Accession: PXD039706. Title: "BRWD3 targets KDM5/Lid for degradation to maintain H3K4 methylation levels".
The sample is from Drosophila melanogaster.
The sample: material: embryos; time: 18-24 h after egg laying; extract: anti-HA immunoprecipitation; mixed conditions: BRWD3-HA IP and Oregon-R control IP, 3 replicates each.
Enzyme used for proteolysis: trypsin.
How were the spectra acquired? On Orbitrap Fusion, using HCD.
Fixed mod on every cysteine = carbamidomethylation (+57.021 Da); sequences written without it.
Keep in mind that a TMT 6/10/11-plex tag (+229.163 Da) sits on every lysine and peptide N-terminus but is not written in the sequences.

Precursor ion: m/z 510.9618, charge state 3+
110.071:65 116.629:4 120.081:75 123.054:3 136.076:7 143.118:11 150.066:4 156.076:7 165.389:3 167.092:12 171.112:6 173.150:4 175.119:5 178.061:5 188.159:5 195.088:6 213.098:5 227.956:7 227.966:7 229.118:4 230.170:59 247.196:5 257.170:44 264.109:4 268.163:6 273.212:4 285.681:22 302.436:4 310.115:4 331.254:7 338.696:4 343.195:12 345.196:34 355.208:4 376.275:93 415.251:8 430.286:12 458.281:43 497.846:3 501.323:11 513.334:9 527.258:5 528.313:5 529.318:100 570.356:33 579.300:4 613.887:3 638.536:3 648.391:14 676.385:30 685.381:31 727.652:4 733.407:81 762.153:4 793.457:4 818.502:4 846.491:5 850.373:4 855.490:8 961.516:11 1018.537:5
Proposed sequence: DLAFGIDGHK (confidence 99%)
Mods: only the fixed ones | Matched intensity: 84% | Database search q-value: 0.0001 | Measured neutral mass: 1529.864 Da | Order not fixed by the main ion series: none
Marked peaks: y1 376.275, y2 513.334, y2++ 257.170, y3 570.356, y3++ 285.681, y4 685.381, y4++ 343.195, y6 855.490, b1 345.196, b2 458.281, b3 529.318, b4 676.385, b5 733.407, b6 846.491, b7 961.516, b8 1018.537, a2 430.286, a3 501.323, a4 648.391, internal-GI-CO 143.118, internal-GH-CO 167.092, internal-GI 171.112, internal-GH 195.088, internal-ID 229.118, internal-DGH 310.115, imm(H) 110.071, imm(F) 120.081, whole tag 230.170